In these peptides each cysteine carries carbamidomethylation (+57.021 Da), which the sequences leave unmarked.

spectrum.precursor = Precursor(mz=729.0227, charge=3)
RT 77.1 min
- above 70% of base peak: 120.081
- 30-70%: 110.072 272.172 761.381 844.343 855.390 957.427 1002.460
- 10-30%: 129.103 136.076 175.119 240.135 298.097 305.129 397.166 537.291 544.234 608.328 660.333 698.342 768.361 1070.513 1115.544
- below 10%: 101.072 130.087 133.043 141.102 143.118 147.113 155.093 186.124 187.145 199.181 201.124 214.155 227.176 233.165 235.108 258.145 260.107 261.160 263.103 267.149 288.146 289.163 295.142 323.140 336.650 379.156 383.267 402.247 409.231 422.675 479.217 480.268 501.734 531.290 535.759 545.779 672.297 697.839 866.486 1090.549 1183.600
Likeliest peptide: HCVFQGDLLLFSCAGAHPR
Posterior probability: 0.99
Molecular formula: C96H145N29O26S2
Theoretical neutral mass: 2184.0357 Da
Backbone bonds with an ion: 16 of 18
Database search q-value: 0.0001
Taxon: Homo sapiens
Stretches of unproven order: H1-C2, G6-D7
Peaks accounted for:
m/z 101.072: immonium Q
m/z 110.072: immonium H
m/z 120.081: immonium F
m/z 133.043: immonium C(cam)
m/z 175.119: y1
m/z 199.181: int LL-CO
m/z 227.176: int LL
m/z 233.165: int LF-CO
m/z 235.108: int FS
m/z 260.107: int CV
m/z 261.160: int LF
m/z 272.172: y2
m/z 298.097: b2
m/z 336.650: b5++
m/z 379.156: b3-H2O
m/z 397.166: b3
m/z 409.231: y3
m/z 422.675: b7++
m/z 479.217: b8++
m/z 480.268: y4
m/z 501.734: y9++
m/z 535.759: b9++
m/z 537.291: y5
m/z 544.234: b4
m/z 608.328: y6
m/z 672.297: b5
m/z 768.361: y7
m/z 844.343: b7
m/z 855.390: y8
m/z 957.427: b8
m/z 1002.460: y9
m/z 1070.513: b9
m/z 1115.544: y10
m/z 1183.600: b10

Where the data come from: The specimen is from Homo sapiens. Sample details: strain: U2OS; material: cells; treatment: MG132 (proteasome inhibitor); dose: 10 µM; time: 4 h; medium: DMEM with 10% fetal bovine serum; extract: diGly (K-ε-GG) antibody enrichment; fraction: pool P1. Protein cleavage by trypsin. The mass spectrometer used was Q Exactive, with HCD as the fragmentation method.